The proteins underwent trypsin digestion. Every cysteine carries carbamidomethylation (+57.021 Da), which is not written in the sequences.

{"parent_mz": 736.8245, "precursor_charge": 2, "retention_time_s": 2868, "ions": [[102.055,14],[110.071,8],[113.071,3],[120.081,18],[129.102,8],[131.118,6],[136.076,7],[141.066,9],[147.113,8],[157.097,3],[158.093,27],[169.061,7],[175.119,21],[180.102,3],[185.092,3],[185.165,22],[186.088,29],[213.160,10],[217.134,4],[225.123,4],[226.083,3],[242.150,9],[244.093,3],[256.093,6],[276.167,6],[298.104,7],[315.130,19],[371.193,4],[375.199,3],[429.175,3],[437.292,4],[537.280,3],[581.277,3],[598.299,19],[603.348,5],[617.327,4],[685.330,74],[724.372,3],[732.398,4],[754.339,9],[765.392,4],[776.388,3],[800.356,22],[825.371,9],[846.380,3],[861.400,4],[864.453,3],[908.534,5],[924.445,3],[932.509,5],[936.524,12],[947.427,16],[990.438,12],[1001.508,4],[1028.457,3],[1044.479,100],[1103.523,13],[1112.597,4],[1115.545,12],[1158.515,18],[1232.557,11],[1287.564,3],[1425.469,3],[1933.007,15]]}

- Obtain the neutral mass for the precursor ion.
  1471.634 Da, which is the difference m/z − 1.00728 multiplied by 2.

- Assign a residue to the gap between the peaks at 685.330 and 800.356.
  Peak-to-peak difference 115.026; matches aspartate (D), residue mass 115.027.

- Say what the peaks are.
  175.119: y1 +R | 598.299: y4 +PYY | 685.330: y5 +S | 800.356: y6 +D | 947.427: y7 +F | 1044.479: y8 +P | 1158.515: y9 +N | 1287.564: y10 +E | 186.088: b2 +NA | 315.130: b3 +E | 429.175: b4 +N | 581.277: y4-NH3 | 169.061: b2-NH3 | 298.104: b3-NH3 | 158.093: a2 | 157.097: int SP-CO | 185.092: int SP | 226.083: int EN-H2O | 244.093: int EN | 102.055: Imm-E | 120.081: Imm-F | 136.076: Imm-Y

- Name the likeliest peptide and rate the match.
  NAENPFDSPYYR
Match probability: 0.99
Could also be: none close

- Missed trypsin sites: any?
  No site was missed.

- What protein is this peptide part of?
  Hexosyltransferase (A0A3Q0KPS3), residues 108 to 119.

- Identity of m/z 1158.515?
  The peak at m/z 1158.515 belongs to y9, i.e. the last 9 residues (NPFDSPYYR), charge 1+.